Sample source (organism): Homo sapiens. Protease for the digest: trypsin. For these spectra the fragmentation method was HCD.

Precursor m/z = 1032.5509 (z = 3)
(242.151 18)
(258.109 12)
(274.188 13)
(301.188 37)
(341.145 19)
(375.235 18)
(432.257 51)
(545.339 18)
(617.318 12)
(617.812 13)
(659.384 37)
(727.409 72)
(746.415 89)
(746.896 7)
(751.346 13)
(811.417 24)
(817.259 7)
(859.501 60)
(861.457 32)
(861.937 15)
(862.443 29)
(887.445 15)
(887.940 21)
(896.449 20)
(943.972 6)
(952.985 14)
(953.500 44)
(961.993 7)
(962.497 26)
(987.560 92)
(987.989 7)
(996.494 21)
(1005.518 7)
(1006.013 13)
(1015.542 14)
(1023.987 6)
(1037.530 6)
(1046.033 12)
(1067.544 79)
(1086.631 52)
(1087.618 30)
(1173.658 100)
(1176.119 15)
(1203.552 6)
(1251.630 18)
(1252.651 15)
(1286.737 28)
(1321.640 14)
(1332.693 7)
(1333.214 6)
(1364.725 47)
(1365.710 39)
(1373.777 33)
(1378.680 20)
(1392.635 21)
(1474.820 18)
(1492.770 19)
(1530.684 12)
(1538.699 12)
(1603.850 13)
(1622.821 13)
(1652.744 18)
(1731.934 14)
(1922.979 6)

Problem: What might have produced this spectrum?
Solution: {"RLLQSEPENPSLQETSLSVQLSNLGTVR": 0.99}

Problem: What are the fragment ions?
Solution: 242.151 (LQ internal), 258.109 (QE internal), 274.188 (y_2), 341.145 (PEN internal), 375.235 (y_3), 432.257 (y_4), 545.339 (y_5), 617.318 (b_11-H2O++), 617.812 (b_11-NH3++), 659.384 (y_6), 727.409 (b_6), 746.415 (y_7), 746.896 (b_13++), 811.417 (b_14++), 859.501 (y_8), 861.937 (b_15++), 862.443 (b_15++ isotope), 896.449 (b_16-H2O++), 952.985 (b_17-H2O++), 953.500 (b_8), 961.993 (b_17++), 987.560 (y_9), 996.494 (b_18-H2O++), 1005.518 (b_18++), 1006.013 (b_18++ isotope), 1046.033 (b_19-H2O++), 1067.544 (b_9), 1086.631 (y_10), 1173.658 (y_11), 1176.119 (y_22-H2O++), 1251.630 (b_11), 1286.737 (y_12), 1332.693 (b_24++), 1364.725 (b_12), 1373.777 (y_13), 1474.820 (y_14), 1492.770 (b_13), 1603.850 (y_15), 1731.934 (y_16), 1922.979 (b_17)

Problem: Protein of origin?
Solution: Breast cancer type 1 susceptibility protein (BRCA1, P38398), residues 136 to 163.